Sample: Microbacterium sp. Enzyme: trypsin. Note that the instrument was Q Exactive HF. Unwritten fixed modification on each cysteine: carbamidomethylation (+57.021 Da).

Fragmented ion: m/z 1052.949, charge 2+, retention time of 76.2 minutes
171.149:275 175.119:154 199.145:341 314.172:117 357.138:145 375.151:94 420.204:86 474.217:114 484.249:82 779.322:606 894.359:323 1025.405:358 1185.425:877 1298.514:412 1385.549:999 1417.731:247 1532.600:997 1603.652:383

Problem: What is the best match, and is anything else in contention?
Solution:
1) VVDSTAFSLCMDNNMNMR, 0.99

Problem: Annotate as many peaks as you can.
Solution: {"y11": 1385.549, "y9": 1185.425, "y6": 779.322, "y10": 1298.514, "y13": 1603.652, "y8": 1025.405, "b2": 199.145, "y7": 894.359, "a2": 171.149, "y1": 175.119, "b3": 314.172, "internal-DSTA": 375.151, "y3": 420.204}

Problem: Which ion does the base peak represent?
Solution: m/z 1385.549 is assigned as y11, that is, the last 11 residues (SLCMDNNMNMR), charge 1+.

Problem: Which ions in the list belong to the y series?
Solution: y1, y3, y6, y7, y8, y9, y10, y11 and y13.